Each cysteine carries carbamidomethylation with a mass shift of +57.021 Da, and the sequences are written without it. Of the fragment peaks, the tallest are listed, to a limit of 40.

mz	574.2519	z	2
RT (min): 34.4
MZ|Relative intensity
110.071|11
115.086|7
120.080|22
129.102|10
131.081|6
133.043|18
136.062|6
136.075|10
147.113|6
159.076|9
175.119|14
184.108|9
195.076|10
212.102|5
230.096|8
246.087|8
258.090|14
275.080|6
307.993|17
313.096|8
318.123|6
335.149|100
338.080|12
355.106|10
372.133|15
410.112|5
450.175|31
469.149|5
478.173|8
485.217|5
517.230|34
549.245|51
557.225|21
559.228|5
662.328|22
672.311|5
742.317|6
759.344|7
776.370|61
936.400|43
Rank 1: NPCNIVDCR
Confidence in the match: 0.99
Formula: C44H74N16O16S2
Monoisotopic mass: 1146.4910 Da
Explained intensity: 72%
Cleavages seen: 8 of 8
From protein: BnaA09g27490D protein (BnaCnng29700D, A0A078IWH8)
Residues: 38-46
Neutral mass: 1146.489 Da
Order taken from the database: none
Explained peaks:
335.149 y2
776.370 y6
549.245 y4
936.400 y7
517.230 y8++
450.175 y3
662.328 y5
133.043 imm(C(cam))
372.133 b3
258.090 PC internal
175.119 y1
355.106 b3-NH3
195.076 b2-NH3
184.108 a2
230.096 PC-CO internal
759.344 y6-NH3
275.080 CN internal
318.123 y2-NH3
485.217 PCNI internal
212.102 b2
469.149 b4-NH3

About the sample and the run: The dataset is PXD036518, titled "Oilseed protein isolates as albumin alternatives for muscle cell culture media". Experimental condition: organism: Brassica napus; material: rapeseed protein isolate; extract: alkaline extraction, acid precipitation, soluble at pH 7.2, ultrafiltration 3 kDa. The protease used was trypsin. Mass spectrometer: Orbitrap Exploris 480. Fragmentation method: HCD.